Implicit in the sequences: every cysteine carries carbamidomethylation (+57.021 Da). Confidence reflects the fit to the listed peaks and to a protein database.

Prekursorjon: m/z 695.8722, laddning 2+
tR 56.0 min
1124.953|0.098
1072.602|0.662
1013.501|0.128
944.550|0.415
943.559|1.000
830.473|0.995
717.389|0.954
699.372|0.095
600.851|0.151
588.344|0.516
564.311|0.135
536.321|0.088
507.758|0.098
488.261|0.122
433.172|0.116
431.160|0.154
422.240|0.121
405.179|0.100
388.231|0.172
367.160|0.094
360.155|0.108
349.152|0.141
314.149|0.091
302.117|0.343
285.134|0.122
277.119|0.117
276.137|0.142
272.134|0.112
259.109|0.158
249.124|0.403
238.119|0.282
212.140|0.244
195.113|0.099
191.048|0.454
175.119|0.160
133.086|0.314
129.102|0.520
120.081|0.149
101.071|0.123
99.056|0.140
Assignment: [+43.0058]-M[+15.9949]KELLETVVNR
Match confidence: firm, 99%
Close rivals: none in contention
Mods: carbamylation on the N-terminus and oxidation on M1
Calculated mass: 1389.7286 Da
Precursor error: +0.9 ppm
Matched intensity: 55%
Bonds covered: 8 of 10
Protein: Apolipoprotein C-IV (APOC4, P55056)
Residues: 54-64
Measured neutral mass: 1389.730 Da
Residues the ladder does not order: T7-V8, V9-N10
Peak labels:
  175.119 y1
  388.231 y3
  588.344 y5
  717.389 y6
  830.473 y7
  943.559 y8
  1072.602 y9
  600.851 y10^2
  191.048 b1
  272.134 y2-NH3
  699.372 y6-H2O
  302.117 b2-NH3
  431.160 b3-NH3

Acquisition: Taxonomy: Homo sapiens. Sample details: material: lung tissue; clinical group: adjacent non-tumor lung; method: label-free LC-MS/MS, Q Exactive, basic reversed-phase fractionation; fraction: bRPLC fraction 11. Enzyme used for proteolysis: trypsin. Peptide fragmentation: HCD.